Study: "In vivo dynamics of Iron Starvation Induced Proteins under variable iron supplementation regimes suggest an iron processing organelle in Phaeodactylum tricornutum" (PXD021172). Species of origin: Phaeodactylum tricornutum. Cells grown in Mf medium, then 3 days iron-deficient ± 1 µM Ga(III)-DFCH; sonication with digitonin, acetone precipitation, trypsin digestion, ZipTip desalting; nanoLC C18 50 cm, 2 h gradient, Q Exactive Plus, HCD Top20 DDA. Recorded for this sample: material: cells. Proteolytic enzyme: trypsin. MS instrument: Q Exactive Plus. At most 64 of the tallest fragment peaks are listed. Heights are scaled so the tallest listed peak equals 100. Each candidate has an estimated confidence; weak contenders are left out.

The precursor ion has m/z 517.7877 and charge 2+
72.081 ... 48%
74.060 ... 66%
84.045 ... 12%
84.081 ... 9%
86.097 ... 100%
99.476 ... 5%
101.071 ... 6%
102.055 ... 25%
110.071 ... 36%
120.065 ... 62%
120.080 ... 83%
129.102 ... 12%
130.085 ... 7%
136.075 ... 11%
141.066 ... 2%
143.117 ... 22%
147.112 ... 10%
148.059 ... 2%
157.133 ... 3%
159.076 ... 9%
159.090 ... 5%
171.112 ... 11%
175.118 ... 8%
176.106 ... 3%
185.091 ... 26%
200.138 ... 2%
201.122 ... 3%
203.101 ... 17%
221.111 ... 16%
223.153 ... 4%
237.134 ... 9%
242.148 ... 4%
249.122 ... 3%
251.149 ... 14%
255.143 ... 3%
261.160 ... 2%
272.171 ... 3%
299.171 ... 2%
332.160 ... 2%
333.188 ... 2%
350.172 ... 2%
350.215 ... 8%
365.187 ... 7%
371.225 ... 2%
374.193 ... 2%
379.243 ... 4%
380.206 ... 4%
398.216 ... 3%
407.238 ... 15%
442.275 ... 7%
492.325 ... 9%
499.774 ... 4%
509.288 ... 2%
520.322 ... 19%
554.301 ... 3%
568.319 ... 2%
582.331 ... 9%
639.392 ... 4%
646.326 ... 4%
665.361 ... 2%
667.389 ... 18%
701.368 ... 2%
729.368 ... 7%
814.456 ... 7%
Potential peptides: {"GLVHLFFTT": 0.99}
Molecular formula: C51H75N11O12
Calculated mass: 1033.5597 Da
Precursor mass error: +1.1 ppm
Matched intensity: 75%
Source protein: Dolichol-phosphate mannosyltransferase subunit 1 (PTTT1_LOCUS54530, A0A8J9SJG5)
Residues: 228-236
Order not shown by the fragments: G1-L2, V3-H4
Fragment ions:
- imm(V), 72.081
- imm(T), 74.060
- imm(L/I), 86.097
- y1-H2O, 102.055
- imm(H), 110.071
- y1, 120.065
- imm(F), 120.080
- a2, 143.117
- b2, 171.112
- y2-H2O, 203.101
- y2, 221.111
- internal HL-CO, 223.153
- internal VH, 237.134
- internal FT, 249.122
- internal HL, 251.149
- internal LF, 261.160
- y3-H2O, 350.172
- internal LVH, 350.215
- y6-H2O^2, 374.193
- a4, 379.243
- internal HLF, 398.216
- b4, 407.238
- a5, 492.325
- b5, 520.322
- a6, 639.392
- b6, 667.389
- b7, 814.456